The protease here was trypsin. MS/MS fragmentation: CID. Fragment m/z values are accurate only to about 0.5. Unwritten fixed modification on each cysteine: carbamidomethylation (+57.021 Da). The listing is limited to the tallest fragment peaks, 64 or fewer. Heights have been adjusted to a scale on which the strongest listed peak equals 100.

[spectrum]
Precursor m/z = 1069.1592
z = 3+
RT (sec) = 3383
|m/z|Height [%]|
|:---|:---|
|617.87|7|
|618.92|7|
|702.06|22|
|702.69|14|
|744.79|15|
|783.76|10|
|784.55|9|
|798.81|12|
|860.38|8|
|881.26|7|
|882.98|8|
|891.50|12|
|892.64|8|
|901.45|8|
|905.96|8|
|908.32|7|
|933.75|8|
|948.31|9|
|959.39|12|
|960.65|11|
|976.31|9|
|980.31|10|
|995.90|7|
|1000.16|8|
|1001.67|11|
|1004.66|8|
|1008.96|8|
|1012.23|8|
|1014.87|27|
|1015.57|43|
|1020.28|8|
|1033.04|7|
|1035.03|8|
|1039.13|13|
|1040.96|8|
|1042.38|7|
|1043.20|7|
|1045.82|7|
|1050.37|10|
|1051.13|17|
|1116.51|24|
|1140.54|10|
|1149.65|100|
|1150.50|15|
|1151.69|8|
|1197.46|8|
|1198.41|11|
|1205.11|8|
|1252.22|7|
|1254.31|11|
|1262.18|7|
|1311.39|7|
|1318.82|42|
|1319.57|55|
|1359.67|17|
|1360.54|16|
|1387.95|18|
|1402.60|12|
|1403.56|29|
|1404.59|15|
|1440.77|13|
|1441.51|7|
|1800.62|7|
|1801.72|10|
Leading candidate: [-17.0265]-QKEEAPLEPSCSPGADHAAGEITSEIQNEK
Match confidence: 60%
Also possible: none
Measured neutral mass: 3204.456 Da
Annotated peaks: 891.50 [b8-NH3], 892.64 [b8-NH3 isotope], 908.32 [b8], 948.31 [y8], 980.31 [b19 2+], 1140.54 [y22-H2O 2+], 1149.65 [y22 2+], 1205.11 [y23-H2O 2+], 1318.82 [y12], 1319.57 [y25 2+]